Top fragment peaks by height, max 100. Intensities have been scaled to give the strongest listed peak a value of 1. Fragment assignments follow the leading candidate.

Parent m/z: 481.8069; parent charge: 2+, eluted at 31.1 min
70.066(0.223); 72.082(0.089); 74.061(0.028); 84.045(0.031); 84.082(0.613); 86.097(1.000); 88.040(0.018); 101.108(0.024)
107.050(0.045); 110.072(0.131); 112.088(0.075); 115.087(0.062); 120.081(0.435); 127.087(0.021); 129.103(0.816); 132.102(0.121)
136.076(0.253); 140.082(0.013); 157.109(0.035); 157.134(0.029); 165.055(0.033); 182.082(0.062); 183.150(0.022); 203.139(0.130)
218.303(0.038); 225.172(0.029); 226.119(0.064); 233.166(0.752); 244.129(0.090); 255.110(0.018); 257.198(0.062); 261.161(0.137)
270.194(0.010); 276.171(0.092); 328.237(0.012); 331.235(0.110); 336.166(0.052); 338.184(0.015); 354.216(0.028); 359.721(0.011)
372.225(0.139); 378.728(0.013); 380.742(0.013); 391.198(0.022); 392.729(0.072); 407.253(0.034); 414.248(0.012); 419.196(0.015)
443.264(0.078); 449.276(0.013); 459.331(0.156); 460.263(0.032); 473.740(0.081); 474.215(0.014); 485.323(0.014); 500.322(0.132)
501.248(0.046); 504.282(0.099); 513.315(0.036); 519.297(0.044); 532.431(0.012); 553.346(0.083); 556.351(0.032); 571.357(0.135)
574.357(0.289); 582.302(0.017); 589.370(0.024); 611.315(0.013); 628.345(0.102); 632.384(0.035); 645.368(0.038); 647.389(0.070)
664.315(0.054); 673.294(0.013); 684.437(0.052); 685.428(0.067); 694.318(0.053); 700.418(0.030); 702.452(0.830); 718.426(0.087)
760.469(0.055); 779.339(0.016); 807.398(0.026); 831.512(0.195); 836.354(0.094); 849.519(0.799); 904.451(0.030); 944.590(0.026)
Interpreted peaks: y1 = 132.102 | y2 = 203.139 | y3 = 331.235 | y4 = 459.331 | y5 = 574.357 | y6 = 702.452 | y7 = 849.519 | b2 = 261.161 | b4 = 504.282 | b5 = 632.384 | b6 = 760.469 | b6(2+) = 380.742 | b7 = 831.512 | y5-H2O = 556.351 | y6-H2O = 684.437 | y6-NH3 = 685.428 | b3-NH3 = 372.225 | b4-NH3(2+) = 244.129 | b7-H2O(2+) = 407.253 | a2 = 233.166 | int KK = 257.198 | int FK = 276.171 | int KKA = 328.237 | int FKD = 391.198 | int DKKA = 443.264 | int KDKK = 500.322 | int FKDK = 519.297 | K-NH3 immonium = 84.082 | L/I immonium = 86.097 | D immonium = 88.040 | K immonium = 101.108 | F immonium = 120.081
Leading candidate: LFKDKKAL, probability 99%
Formula: C46H79N11O11; Precursor error: +3.3 ppm; Bonds covered: 7 of 7; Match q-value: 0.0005; Source protein: Unconventional myosin-Ib (MYO1B, O43795); Measured neutral mass: 961.599 Da

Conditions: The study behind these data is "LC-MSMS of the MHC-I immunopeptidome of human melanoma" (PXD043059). Biological source: Homo sapiens. Recorded for this sample: extract: MHC class I immunoprecipitated peptides. The analysis was done without digesting the sample with a protease. Spectra from orbitrap.